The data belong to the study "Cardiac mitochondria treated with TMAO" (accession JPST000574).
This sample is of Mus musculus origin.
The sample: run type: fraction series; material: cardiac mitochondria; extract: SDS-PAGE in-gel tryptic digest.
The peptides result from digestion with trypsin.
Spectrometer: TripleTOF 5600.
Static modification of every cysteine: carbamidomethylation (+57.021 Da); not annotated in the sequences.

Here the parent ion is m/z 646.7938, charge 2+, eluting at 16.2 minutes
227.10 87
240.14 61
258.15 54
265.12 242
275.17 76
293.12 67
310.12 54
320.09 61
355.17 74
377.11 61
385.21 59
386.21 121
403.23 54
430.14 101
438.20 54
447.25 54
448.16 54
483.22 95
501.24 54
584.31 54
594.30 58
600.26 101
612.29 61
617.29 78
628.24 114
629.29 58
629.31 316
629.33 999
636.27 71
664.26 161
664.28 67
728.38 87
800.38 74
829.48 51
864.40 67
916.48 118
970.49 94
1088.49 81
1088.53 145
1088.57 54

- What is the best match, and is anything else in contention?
  GM(ox)GDSTVPEQQK (very high, 99%)

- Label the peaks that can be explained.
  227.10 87 internal PE
240.14 61 n/a
258.15 54 y2-NH3
265.12 242 n/a
275.17 76 y2
293.12 67 n/a
310.12 54 n/a
320.09 61 internal M(ox)GD
355.17 74 n/a
377.11 61 b4
385.21 59 n/a
386.21 121 y3-NH3
403.23 54 y3
430.14 101 n/a
438.20 54 n/a
447.25 54 n/a
448.16 54 n/a
483.22 95 internal PEQQ
501.24 54 n/a
584.31 54 n/a
594.30 58 n/a
600.26 101 n/a
612.29 61 y5-NH3
617.29 78 n/a
628.24 114 n/a
629.29 58 n/a
629.31 316 n/a
629.33 999 y5
636.27 71 a7
664.26 161 b7
664.28 67 n/a
728.38 87 y6
800.38 74 n/a
829.48 51 n/a
864.40 67 n/a
916.48 118 y8
970.49 94 n/a
1088.49 81 n/a
1088.53 145 y10
1088.57 54 n/a